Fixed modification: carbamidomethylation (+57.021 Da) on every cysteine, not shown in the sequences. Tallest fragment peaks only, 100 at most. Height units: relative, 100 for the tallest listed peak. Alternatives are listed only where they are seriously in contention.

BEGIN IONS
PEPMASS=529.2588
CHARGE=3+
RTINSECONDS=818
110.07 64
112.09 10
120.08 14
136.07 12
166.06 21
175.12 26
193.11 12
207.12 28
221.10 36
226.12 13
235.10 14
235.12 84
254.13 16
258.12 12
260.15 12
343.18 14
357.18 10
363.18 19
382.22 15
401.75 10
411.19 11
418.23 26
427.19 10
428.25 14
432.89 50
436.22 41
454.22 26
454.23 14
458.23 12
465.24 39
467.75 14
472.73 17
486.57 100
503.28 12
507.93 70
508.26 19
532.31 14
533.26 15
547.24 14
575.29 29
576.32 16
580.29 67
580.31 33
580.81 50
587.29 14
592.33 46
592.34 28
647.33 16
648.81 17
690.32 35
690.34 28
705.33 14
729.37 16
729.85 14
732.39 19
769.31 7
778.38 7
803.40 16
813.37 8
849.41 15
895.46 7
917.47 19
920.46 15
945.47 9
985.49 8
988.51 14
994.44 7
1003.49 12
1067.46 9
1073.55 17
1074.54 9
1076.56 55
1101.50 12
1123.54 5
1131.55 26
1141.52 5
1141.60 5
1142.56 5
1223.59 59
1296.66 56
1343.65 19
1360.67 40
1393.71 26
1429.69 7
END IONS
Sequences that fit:
1) GAPHM[Oxidation]AANLDFNRR (99%)
Chemical formula: C66H104N24O20S; Calculated mass: 1584.7579 Da; Error: -2.1 ppm; Intensity explained: 42%; Measured neutral mass: 1584.755 Da; Residues whose order the peaks leave open: G1-A2, N8-D10, N12-R13
Interpreted peaks:
H immonium: 110.07
R-17 immonium: 112.09
F immonium: 120.08
y1: 175.12
b3: 226.12
b4: 363.18
internal FNR: 418.23
y7(2+): 467.75
y12(3+): 486.57
precursor-64(3+): 507.93
y4-17: 575.29
y4: 592.33
y5-17: 690.32
y12(2+): 729.37
y6-17: 803.40
y7-17: 917.47
y8-17: 988.51
b10: 994.44
y9: 1076.56
b11: 1141.52
y10: 1223.59
y11-64: 1296.66
y11-17: 1343.65
y11: 1360.67
y12-64: 1393.71

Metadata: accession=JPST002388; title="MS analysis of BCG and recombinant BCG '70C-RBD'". Sample details: organism: Mycobacterium bovis BCG; medium: Sauton medium; extract: SDS-PAGE gel band, in-gel trypsin digest. The peptides result from digestion with trypsin. Spectrometer: TripleTOF 5600.